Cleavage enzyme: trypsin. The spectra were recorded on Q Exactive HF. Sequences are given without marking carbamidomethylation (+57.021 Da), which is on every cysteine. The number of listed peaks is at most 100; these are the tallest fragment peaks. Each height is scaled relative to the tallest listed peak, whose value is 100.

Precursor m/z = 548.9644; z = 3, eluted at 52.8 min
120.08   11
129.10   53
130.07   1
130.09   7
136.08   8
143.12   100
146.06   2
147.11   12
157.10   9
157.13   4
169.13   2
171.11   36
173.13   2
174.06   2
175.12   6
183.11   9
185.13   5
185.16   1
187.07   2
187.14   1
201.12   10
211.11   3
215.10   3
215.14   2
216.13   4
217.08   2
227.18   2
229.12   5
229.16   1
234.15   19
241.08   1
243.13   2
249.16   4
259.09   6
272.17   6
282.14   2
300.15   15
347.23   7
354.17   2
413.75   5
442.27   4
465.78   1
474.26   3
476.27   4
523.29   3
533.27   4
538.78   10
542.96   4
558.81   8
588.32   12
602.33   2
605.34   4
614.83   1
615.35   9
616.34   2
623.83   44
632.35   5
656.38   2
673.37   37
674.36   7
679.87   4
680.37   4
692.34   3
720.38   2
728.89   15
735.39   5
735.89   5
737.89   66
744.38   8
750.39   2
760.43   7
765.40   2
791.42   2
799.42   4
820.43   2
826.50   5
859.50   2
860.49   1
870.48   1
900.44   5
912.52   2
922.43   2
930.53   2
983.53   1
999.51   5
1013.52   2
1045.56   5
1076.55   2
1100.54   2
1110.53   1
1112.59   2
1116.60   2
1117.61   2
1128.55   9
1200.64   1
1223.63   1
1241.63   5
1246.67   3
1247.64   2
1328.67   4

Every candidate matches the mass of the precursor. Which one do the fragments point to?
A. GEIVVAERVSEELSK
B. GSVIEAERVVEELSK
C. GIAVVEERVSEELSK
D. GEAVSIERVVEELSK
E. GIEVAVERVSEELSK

E, sequence GIEVAVERVSEELSK. Tally of matched b and y ions: 14 for A, 4 for B, 11 for C, 5 for D and 16 for E.

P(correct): 0.99
Fragment matches: {"a2": 143.12, "y13 2+": 737.89, "y1-H2O": 129.10, "y11 2+": 623.83, "y12 2+": 673.37, "b2": 171.11, "y2": 234.15, "y13-H2O 2+": 728.89, "b3": 300.15, "y1": 147.11, "y10 2+": 588.32, "y9 2+": 538.78, "int. LS": 201.12, "int. LS-H2O": 183.11, "y1-NH3": 130.09, "y3": 347.23, "int. EE": 259.09, "int. EV": 229.12, "y2-H2O": 216.13, "parent-H2O 3+": 542.96, "y4": 476.27, "y6": 692.34, "y8 2+": 474.26, "y11": 1246.67, "int. EV-H2O": 211.11, "int. IE": 243.13, "y9": 1076.55, "int. IE-CO": 215.14, "y7": 791.42, "b3-H2O": 282.14, "int. LS-CO": 173.13, "int. SE": 217.08, "int. EE-H2O": 241.08, "y11-H2O 2+": 614.83}